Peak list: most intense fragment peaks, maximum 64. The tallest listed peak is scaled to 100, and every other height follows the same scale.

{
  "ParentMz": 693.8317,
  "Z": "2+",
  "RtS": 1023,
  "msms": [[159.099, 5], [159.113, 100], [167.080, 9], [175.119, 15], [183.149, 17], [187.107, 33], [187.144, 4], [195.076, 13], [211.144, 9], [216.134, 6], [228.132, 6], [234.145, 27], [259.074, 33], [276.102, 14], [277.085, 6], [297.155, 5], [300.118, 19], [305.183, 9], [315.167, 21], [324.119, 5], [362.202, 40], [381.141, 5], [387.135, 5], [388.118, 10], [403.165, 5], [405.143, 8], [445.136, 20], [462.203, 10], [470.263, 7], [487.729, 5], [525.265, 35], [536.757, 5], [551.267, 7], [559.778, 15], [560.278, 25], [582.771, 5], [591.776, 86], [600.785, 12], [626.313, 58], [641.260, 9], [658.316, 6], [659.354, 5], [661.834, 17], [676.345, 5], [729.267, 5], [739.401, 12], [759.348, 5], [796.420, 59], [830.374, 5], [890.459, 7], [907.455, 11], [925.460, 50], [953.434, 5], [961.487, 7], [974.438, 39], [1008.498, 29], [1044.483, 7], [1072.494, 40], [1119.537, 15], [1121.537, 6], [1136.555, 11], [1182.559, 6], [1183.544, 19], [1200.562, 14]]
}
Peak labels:
mz,ion
159.113,a2
187.107,b2
216.134,y2-H2O
228.132,int. VQ
234.145,y2
259.074,int. M[+15.9949]E-H2O
276.102,int. QM[+15.9949]
277.085,int. M[+15.9949]E
297.155,b3-H2O
305.183,y3
315.167,b3
362.202,y4
387.135,int. QM[+15.9949]E-H2O
405.143,int. QM[+15.9949]E
462.203,b4
525.265,y5
536.757,y10++
591.776,y11-H2O++
600.785,y11++
626.313,y6
661.834,p-CH4SO++
739.401,y7
796.420,y8
907.455,y9-H2O
925.460,y9
1008.498,y10-CH4SO
1072.494,y10
1136.555,y11-CH4SO
1182.559,y11-H2O
1183.544,y11-NH3
1200.562,y11
Proposed sequence: SVQM[+15.9949]EGLTYGASK (99%)
Modified residues: oxidation on M4; Bonds covered: 10 of 12; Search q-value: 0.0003; Precursor neutral mass: 1385.649 Da; Order not shown by the fragments: S1-V2, S12-K13

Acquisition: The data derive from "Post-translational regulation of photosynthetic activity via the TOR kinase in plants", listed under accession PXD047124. Organism: Nicotiana benthamiana. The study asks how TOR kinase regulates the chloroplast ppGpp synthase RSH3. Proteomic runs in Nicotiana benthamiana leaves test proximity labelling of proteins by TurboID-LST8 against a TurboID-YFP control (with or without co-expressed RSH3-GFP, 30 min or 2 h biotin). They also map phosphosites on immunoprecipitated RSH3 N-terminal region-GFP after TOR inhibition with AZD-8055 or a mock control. Conditions of this sample: material: leaf; treatment: biotin labelling; time: 30 min; extract: streptavidin enrichment of biotinylated proteins. The peptides come from proteins digested with trypsin. How were the spectra acquired? On Q Exactive, using HCD.